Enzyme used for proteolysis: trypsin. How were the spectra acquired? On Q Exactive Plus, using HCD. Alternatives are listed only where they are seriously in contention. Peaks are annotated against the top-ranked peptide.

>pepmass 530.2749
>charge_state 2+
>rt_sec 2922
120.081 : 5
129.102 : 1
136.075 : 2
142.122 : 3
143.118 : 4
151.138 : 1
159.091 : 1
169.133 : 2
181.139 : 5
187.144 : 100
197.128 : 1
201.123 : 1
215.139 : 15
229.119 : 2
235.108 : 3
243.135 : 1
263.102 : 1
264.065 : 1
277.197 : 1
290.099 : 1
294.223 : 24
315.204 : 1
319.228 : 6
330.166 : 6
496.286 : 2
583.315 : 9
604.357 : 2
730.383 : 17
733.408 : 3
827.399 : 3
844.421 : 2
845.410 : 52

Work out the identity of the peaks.
y1: 181.139
y2: 294.223
y4: 496.286
y5: 583.315
y6: 730.383
y7: 845.410
b2: 215.139
b3: 330.166
y2-NH3: 277.197
y7-H2O: 827.399
b2-H2O: 197.128
a2: 187.144
internal ID-CO: 201.123
internal ID: 229.119
internal FS: 235.108
internal DF: 263.102
internal SSD: 290.099
immonium F: 120.081

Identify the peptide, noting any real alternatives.
TIDFSSDLR(+6)
Confidence: 0.99

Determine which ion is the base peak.
mz=187.144; ion=a2; description=the first 2 residues (TI), charge 1+, minus CO

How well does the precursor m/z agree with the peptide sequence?
Computed m/z 530.2743, giving +1.2 ppm error.

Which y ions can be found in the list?
y1, y2, y4, y5, y6 and y7.